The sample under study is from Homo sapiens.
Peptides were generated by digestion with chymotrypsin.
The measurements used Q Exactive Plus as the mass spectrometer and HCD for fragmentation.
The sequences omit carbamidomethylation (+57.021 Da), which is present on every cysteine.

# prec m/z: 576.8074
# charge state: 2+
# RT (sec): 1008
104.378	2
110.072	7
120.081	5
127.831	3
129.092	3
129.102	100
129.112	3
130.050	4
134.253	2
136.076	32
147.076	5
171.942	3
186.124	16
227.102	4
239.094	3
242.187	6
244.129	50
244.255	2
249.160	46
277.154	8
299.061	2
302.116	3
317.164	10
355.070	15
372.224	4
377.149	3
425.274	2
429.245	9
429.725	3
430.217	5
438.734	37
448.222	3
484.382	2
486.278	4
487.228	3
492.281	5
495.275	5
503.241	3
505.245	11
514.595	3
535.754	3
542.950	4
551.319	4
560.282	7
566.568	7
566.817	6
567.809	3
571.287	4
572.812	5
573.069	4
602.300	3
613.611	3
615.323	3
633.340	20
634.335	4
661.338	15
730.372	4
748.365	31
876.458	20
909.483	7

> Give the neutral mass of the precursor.
1151.600 Da, which is the difference m/z − 1.00728 multiplied by 2.

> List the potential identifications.
YIKSTMGKPQ
Posterior probability: 0.99

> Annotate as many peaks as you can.
y1-17 130.050, imm. Y 136.076, y1 147.076, int GK 186.124, y2-17 227.102, int IK 242.187, y2 244.129, a2 249.160, b2 277.154, int MGK 317.164, y3 372.224, int STMG 377.149, y4 429.245, y8-18^2 429.725, y8-17^2 430.217, y8^2 438.734, int KSTM 448.222, b4 492.281, y9^2 495.275, y5 560.282, y6 661.338, y7 748.365, y8 876.458, b8 909.483

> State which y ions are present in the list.
y1, y2, y3, y4, y5, y6, y7, y8 and y9.

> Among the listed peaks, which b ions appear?
b2, b4 and b8.

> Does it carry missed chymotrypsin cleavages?
1 found, after Y1.